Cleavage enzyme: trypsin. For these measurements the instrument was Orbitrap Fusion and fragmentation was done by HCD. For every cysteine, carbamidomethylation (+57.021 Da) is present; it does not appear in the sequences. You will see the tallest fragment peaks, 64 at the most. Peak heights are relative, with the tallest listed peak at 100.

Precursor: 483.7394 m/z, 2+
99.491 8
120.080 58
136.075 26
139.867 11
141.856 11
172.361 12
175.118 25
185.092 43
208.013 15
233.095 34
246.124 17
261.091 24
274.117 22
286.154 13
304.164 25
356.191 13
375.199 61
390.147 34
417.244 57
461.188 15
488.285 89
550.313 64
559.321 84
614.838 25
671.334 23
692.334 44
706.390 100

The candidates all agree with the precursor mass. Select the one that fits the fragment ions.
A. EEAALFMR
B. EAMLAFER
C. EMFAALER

Choice C, EMFAALER.

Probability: 99%
Marked peaks: 120.080: imm(F), 175.118: y1+, 233.095: a2+, 261.091: b2+, 286.154: y2-H2O+, 304.164: y2+, 390.147: b3-H2O+, 417.244: y3+, 461.188: b4-H2O+, 488.285: y4+, 559.321: y5+, 706.390: y6+